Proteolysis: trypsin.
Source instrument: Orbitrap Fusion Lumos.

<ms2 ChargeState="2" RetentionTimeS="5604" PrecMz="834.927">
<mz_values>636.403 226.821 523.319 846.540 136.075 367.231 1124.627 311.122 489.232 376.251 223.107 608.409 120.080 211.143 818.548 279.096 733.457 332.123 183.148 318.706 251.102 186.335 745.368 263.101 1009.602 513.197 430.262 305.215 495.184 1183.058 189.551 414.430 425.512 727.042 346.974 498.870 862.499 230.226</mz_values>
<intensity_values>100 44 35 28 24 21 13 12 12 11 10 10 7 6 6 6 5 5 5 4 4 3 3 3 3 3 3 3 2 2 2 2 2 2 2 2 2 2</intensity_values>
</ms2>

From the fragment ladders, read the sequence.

For the precursor at m/z 834.927 in charge state 2+, the neutral mass is 1667.839 Da.

From the N-terminus, the b series, with one proton (1.007) as its origin:
b1 376.251: +375.244 = A with the terminal +304.21
b2 523.319: +147.068 = F
b3 636.403: +113.084 = L/I
b4 733.457: +97.054 = P
b5 846.540: +113.083 = L/I
b6 1009.602: +163.062 = Y
b7 1124.627: +115.025 = D
From the final b ion to the whole peptide (MH+ minus water): 526.21 = residues left unassigned

What the steps support is [+304.2071]-AFLPLYD{526.21}; they leave the rest open. Read L as L or I.

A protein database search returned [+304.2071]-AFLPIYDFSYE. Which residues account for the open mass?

526.21 Da is FSYE, whose residues add up to 526.206.
Whole peptide: calculated 1667.841 Da, measured 1667.839.

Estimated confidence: almost certain
Assigned peaks: 311.122 = y2; 376.251 = b1; 523.319 = b2; 636.403 = b3; 733.457 = b4; 846.540 = b5; 1009.602 = b6; 1124.627 = b7; 608.409 = a3; 818.548 = a5; 183.148 = internal-LP-CO; 211.143 = internal-LP; 223.107 = internal-SY-CO; 251.102 = internal-SY; 263.101 = internal-DF; 279.096 = internal-YD; 489.232 = internal-PIYD; 513.197 = internal-YDFS; 120.080 = imm F; 136.075 = imm Y; 305.215 = tag ion